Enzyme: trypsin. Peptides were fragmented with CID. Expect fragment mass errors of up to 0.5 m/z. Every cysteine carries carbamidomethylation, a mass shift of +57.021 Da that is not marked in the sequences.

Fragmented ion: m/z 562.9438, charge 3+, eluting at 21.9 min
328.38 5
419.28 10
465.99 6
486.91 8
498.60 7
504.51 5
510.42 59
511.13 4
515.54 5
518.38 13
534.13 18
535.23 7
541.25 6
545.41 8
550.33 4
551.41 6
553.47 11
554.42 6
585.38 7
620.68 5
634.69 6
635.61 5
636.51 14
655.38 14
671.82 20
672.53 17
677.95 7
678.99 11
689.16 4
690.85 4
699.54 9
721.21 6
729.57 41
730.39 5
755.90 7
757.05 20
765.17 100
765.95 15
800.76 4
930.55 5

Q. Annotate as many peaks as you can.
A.
419.28,y3 +EDR
518.38,y4 +V
655.38,y5 +H
930.55,y7 +FQ
465.99,y7^2
515.54,y8^2 +V
636.51,y10^2 +NK
671.82,y11^2 +A
729.57,y12^2 +D
765.17,y13^2 +A
510.42,y13^3
800.76,y14^2 +A
534.13,y14^3
585.38,b11^2
699.54,b13^2 +VE
757.05,b14^2 +D

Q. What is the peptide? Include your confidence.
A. SAADANKVFQHVEDR
Chance of being right: 99%
Alternatives: none

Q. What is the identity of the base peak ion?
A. Peak m/z 765.17 -> y13^2: the last 13 residues (ADANKVFQHVEDR), charge 2+.

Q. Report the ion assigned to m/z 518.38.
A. Peak at m/z 518.38, assigned y4: the last 4 residues (VEDR), charge 1+.